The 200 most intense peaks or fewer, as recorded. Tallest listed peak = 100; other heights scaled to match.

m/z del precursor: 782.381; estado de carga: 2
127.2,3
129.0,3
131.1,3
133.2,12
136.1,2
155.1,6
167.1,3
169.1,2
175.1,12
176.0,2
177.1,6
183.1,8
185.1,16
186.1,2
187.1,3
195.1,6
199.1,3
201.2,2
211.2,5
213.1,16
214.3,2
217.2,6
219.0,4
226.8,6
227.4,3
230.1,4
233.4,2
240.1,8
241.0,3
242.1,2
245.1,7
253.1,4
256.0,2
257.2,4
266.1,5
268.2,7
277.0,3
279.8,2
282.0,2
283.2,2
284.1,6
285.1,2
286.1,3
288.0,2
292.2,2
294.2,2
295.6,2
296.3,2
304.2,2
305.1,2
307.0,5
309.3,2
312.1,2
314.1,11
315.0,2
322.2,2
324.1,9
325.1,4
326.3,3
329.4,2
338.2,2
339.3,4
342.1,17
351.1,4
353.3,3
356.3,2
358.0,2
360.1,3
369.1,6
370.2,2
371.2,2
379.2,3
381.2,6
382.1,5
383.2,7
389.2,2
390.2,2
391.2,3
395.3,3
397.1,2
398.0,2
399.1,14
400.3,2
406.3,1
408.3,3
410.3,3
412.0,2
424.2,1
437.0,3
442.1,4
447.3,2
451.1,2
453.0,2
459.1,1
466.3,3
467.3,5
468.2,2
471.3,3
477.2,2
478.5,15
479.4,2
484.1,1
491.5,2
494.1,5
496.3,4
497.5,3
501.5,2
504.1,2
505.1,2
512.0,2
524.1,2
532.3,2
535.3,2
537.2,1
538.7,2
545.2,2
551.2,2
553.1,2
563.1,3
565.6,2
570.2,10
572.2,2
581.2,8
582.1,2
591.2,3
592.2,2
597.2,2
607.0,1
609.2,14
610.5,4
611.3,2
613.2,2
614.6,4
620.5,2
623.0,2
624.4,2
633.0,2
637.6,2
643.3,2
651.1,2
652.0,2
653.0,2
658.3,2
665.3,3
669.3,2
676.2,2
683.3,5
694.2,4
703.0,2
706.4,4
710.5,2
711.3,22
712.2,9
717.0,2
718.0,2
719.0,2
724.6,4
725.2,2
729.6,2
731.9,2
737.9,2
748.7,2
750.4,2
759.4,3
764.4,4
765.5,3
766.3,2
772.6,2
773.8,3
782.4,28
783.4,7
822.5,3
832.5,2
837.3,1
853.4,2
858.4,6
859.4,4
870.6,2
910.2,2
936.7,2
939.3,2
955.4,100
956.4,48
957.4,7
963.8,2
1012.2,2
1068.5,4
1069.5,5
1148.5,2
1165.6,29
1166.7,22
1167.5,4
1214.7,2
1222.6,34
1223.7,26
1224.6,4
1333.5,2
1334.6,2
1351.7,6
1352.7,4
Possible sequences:
1. DPEGPLPFPYFER - 0.99
Chemical formula: C75H102N16O21 | Intensity explained: 48% | Bond coverage: 8 of 12 | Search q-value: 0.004 | Specificity: one end was not made by the enzyme
Interpreted peaks: [(136.1, "immonium Y"), (175.1, "y1"), (185.1, "a2"), (195.1, "b2-H2O"), (213.1, "b2"), (286.1, "y2-H2O"), (314.1, "a3"), (324.1, "b3-H2O"), (342.1, "b3"), (381.2, "b4-H2O"), (399.1, "b4"), (400.3, "b4+i"), (478.5, "y7(2+)"), (496.3, "b5"), (591.2, "b6-H2O"), (597.2, "y4-NH3"), (609.2, "b6"), (706.4, "b7"), (711.3, "y5"), (712.2, "y5+i"), (858.4, "y6"), (859.4, "y6+i"), (955.4, "y7"), (956.4, "y7+i"), (1068.5, "y8"), (1165.6, "y9"), (1166.7, "y9+i"), (1222.6, "y10"), (1223.7, "y10+i"), (1351.7, "y11"), (1352.7, "y11+i")]

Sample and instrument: Organism: Sus scrofa domesticus. Experimental condition: strain: Duroc; material: seminal plasma extracellular vesicles; method: nano-LC C18, Orbitrap Fusion Lumos, positive mode, data-dependent acquisition. Digestion protease: trypsin. Precursor fragmentation: HCD. MS2 resolution: low (0.5 m/z tolerance).